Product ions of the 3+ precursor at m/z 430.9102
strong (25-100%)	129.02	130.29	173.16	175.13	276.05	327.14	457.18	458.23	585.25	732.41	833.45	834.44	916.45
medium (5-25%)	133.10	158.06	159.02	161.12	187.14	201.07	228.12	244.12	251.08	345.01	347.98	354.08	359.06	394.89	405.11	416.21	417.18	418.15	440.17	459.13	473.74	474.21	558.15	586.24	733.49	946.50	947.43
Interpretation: TSGVLTFKPGQR (99%)
PTMs: none
Formula: C57H95N17O17
Calculated mass: 1289.7092 Da
Precursor error: -0.3 ppm
Matched intensity: 47%
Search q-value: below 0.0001
Source protein: Na-Ca exchanger/integrin-beta4 (Tery_1906, Q114B3)
Taxon: Trichodesmium erythraeum
Neutral mass: 1289.709 Da
Order not shown by the fragments: T1-V4, P9-Q11
Annotation: y1 175.13; y4 457.18; y5 585.25; y6 732.41; y7 833.45; y7(2+) 417.18; y8 946.50; y8(2+) 474.21; b4(2+) 173.16; y1-17 158.06; b3-18 228.12; b4-18 327.14; a2 161.12; y4-17 or b5-18 440.17; y6 M+1 733.49; y8 M+1 947.43

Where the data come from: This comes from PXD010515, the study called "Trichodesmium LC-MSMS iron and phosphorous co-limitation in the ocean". Derived from Trichodesmium erythraeum IMS101. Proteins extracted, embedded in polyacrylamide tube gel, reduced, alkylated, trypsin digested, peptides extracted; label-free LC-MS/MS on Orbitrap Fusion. Sample details: strain: IMS101. Peptides were generated by digestion with trypsin. Run on Orbitrap Fusion. Fragment tolerance: 0.5 m/z.